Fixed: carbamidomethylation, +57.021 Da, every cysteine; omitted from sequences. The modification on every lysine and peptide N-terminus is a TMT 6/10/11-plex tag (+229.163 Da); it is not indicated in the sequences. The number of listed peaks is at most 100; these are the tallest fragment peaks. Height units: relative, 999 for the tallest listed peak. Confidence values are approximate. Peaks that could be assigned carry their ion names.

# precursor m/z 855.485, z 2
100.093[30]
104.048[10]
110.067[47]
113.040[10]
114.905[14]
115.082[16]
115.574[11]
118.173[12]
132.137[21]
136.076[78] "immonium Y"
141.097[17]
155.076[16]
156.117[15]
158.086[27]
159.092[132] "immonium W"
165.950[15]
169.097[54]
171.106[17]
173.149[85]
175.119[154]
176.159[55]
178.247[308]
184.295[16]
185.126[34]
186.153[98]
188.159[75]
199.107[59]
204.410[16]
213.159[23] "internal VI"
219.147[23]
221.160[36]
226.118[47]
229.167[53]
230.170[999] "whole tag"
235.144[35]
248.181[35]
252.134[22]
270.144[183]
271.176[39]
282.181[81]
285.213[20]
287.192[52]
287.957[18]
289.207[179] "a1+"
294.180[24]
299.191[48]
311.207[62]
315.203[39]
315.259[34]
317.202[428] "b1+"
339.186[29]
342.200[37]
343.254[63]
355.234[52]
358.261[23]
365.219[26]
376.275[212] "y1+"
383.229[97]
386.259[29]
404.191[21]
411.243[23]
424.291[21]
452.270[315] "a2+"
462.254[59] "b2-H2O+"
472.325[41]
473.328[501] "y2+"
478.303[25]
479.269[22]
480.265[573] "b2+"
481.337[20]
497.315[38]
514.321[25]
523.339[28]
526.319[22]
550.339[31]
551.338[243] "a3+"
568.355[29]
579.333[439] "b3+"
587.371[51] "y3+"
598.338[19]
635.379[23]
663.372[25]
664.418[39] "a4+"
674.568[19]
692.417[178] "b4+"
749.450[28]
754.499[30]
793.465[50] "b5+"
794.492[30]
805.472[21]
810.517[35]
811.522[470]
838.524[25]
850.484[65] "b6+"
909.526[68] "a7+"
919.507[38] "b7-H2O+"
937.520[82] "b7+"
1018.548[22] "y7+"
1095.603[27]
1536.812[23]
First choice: SYVITGSWNPK
Estimated confidence: confident, 99%
Close rivals: none found
Molecular formula: C74[13C]8H126N16[15N]2O21; Theoretical neutral mass: 1708.9554 Da; Intensity explained: 57%; Bond coverage: 10 of 10; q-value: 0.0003; Stretches of unproven order: none

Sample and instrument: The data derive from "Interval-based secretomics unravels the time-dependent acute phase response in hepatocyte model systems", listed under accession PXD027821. The origin of the sample is Homo sapiens. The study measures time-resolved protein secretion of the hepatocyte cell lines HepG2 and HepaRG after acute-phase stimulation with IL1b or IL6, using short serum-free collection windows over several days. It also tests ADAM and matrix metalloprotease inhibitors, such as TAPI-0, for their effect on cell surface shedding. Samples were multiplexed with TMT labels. Conditions of this sample: material: secretome (cell culture supernatant). Proteins were digested with trypsin. Instrument used: Q Exactive.